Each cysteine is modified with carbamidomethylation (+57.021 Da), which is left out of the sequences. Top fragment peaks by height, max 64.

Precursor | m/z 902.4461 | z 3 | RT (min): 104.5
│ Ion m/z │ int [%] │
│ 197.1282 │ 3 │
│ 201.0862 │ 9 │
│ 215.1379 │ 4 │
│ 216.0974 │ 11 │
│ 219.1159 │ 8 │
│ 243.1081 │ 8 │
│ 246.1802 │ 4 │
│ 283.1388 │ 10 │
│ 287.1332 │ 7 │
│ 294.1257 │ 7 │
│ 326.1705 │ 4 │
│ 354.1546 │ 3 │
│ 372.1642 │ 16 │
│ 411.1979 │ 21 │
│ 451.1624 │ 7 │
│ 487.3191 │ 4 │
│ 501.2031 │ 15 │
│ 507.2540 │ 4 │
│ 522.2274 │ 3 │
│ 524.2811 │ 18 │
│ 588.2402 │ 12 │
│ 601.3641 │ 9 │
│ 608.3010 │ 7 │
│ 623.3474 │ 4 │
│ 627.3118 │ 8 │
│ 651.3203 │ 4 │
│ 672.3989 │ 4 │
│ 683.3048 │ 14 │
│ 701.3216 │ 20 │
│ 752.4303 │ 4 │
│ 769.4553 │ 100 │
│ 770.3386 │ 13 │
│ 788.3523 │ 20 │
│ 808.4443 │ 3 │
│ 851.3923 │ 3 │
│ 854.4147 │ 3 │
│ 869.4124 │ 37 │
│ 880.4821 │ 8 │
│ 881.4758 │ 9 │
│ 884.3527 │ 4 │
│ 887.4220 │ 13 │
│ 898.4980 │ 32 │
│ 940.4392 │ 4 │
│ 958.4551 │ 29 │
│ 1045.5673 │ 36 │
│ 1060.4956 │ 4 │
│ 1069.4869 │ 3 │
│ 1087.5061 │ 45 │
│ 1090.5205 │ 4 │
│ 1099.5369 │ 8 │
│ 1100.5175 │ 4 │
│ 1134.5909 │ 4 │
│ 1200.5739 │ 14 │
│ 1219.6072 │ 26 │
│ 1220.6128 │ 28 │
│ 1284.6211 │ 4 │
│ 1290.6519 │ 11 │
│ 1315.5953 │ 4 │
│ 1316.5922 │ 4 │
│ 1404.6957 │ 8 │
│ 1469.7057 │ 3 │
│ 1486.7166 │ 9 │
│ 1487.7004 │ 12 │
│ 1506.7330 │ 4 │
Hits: not identified
Measured neutral mass: 2704.316 Da

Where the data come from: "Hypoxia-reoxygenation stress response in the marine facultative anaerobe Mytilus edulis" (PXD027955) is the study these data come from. Sample: Mytilus edulis. Sample conditions: material: digestive gland mitochondria; extract: phosphoprotein enrichment; treatment: hypoxia-reoxygenation (10 min anoxia, 15 min reoxygenation). Digestion was done with trypsin. MS used: Q Exactive.